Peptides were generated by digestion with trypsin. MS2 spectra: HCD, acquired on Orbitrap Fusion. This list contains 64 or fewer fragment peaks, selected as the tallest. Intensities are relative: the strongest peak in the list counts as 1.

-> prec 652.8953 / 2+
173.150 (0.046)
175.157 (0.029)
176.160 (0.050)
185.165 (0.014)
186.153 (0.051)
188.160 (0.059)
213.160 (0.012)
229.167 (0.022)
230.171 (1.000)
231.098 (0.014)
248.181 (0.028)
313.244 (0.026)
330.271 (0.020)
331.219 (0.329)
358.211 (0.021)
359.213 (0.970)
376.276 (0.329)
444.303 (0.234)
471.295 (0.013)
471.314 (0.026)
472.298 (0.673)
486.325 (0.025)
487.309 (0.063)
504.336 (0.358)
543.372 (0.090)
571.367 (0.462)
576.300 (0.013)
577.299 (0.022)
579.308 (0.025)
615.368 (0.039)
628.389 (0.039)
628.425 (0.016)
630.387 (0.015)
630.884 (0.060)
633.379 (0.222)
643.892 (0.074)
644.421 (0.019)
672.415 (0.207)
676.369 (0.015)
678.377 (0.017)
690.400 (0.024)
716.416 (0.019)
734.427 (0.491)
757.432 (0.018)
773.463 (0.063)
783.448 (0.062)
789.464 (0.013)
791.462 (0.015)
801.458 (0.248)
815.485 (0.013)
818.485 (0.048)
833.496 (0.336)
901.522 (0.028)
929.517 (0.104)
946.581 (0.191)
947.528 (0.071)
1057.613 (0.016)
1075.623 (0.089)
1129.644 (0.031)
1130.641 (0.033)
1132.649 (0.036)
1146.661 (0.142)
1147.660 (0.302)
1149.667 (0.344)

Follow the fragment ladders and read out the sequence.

Given a precursor m/z of 652.8953 and a charge of 2+, the neutral mass equals 1303.776 Da.

y fragments, read from the C-terminus, starting with one water and one proton (19.018):
y1 376.276: +357.258 = K(+229.16)
y2 504.336: +128.060 = Q
y3 633.379: +129.043 = E
y4 734.427: +101.048 = T
y5 833.496: +99.069 = V
y6 946.581: +113.085 = L/I
From the final y ion to the whole peptide (MH+): 358.20 = E with the terminal +229.16

The b series goes from the N-terminus, and its starting value is a proton (1.007):
b1 359.213: +358.206 = E with the terminal +229.16
b2 472.298: +113.085 = L/I
b3 571.367: +99.069 = V
b4 672.415: +101.048 = T
b5 801.458: +129.043 = E
b6 929.517: +128.059 = Q
From the last b ion up to MH+ less water: 357.26 = K(+229.16)

The spectrum matches (tmt)-EIVTEQK(tmt), whose calculated mass is 1303.775 Da. The mass differences alone cannot distinguish L from I.

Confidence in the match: confident
Labelled peaks: y1 376.276, y2 504.336, y3 633.379, y4 734.427, y5 833.496, y6 946.581, b1 359.213, b2 472.298, b3 571.367, b4 672.415, b5 801.458, b6 929.517, y2-H2O 486.325, y2-NH3 487.309, y3-H2O 615.368, y4-H2O 716.416, y5-H2O 815.485, b5-H2O 783.448, a1 331.219, a2 444.303, a3 543.372, a4 644.421, a5 773.463, a6 901.522, p-H2O²⁺ 643.892, internal-IV-CO 185.165, internal-IV 213.160, internal-TE 231.098, whole tag 230.171